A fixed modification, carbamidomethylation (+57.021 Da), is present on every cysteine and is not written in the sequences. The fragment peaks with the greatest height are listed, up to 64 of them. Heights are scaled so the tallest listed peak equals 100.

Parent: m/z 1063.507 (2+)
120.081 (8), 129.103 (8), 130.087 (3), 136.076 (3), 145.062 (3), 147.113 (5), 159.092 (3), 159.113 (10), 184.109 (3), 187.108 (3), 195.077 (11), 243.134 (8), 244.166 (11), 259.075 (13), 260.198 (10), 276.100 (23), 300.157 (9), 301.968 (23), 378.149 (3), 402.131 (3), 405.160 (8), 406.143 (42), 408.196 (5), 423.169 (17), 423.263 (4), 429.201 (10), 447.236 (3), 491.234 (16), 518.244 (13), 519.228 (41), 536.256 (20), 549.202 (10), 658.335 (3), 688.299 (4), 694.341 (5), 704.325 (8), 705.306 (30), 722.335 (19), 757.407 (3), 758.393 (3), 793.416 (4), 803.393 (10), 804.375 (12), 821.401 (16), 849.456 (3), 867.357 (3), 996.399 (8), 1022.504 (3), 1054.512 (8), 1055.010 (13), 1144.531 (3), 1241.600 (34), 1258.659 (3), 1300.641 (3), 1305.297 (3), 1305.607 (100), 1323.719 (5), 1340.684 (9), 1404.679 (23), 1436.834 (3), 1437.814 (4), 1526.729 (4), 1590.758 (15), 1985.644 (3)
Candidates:
* QM[Oxidation]FLWVPIVEMSM[Oxidation]EEPK (55%)
* QM[Oxidation]FLWVPIVEM[Oxidation]SMEEPK (45%)
Protein match: T19F6.7 protein (T19F6.7, O22978)
Location: 104-120
Species: Arabidopsis thaliana
Neutral mass: 2124.999 Da
Fragment annotation, taking the likeliest candidate:
120.081 immonium F
129.103 y1-H2O
130.087 y1-NH3
147.113 y1
159.092 immonium W
244.166 y2
259.075 b2-NH3
276.100 b2
405.160 b3-H2O
406.143 b3-NH3
408.196 internal-M[Oxidation]FL
423.169 b3
447.236 internal-FLW
518.244 b4-H2O
519.228 b4-NH3
536.256 b4
658.335 b5-CH4SO
694.341 a5
704.325 b5-H2O
705.306 b5-NH3
722.335 b5
757.407 b6-CH4SO
803.393 b6-H2O
804.375 b6-NH3
821.401 b6
867.357 y7
996.399 y8
1054.512 parent-H2O²⁺
1055.010 parent-H2O²⁺ isotope
1305.607 y11
1340.684 y12-CH4SO
1404.679 y12
1590.758 y13

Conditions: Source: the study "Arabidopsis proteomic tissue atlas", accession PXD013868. In terms of species, the sample is from Arabidopsis thaliana. Atlas of the proteome and phosphoproteome of 30 tissues of Arabidopsis thaliana Col-0, with protein complex profiling by size-exclusion chromatography in leaf, flower and root, and a seed protein chase experiment with cycloheximide or MG132 over 8 to 24 h. Each sample was deeply fractionated offline, so runs are fractions of samples. The sample: strain: Columbia-0; genotype: wild type. The protease here was trypsin. For these measurements the instrument was Q Exactive HF and fragmentation was done by HCD.